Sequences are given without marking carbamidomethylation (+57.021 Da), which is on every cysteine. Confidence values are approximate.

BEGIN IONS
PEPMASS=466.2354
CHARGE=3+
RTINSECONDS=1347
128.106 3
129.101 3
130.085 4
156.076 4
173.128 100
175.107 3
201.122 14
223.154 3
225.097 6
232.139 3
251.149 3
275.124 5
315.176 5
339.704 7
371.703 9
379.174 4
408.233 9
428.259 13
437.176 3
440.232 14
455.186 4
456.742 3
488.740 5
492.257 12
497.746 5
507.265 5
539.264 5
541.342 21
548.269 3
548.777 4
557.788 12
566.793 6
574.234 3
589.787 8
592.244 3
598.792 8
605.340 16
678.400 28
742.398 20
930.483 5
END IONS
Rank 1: SLTTN[Deamidated]HHIIM[Oxidation]GR, 0.99
Theoretical neutral mass: 1395.6929 Da
Error: -6.1 ppm
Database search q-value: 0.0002
Stretches of unproven order: S1-L2, G11-R12
What each peak is: a2 = 173.128, b2 = 201.122, internal-HI-CO = 223.154, y2 = 232.139, internal-HI = 251.149, internal-HH = 275.124, y3-CH4SO = 315.176, y6-CH4SO^2 = 339.704, y6^2 = 371.703, y3 = 379.174, y7-CH4SO^2 = 408.233, y4-CH4SO = 428.259, y7^2 = 440.232, internal-TTN[Deamidated]H = 455.186, y4 = 492.257, y8^2 = 497.746, y9-H2O^2 = 539.264, y5-CH4SO = 541.342, y9^2 = 548.269, y10-CH4SO^2 = 566.793, y10-H2O^2 = 589.787, y10^2 = 598.792, y5 = 605.340, y6-CH4SO = 678.400, y6 = 742.398, y8-CH4SO = 930.483

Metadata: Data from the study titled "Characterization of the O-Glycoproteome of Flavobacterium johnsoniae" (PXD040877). organism=Flavobacterium johnsoniae UW101. Experimental condition: strain: UW101; material: soluble fraction; extract: SDS-PAGE gel bands, trypsin digest. Digest: trypsin. The spectra were recorded on Orbitrap Fusion Lumos.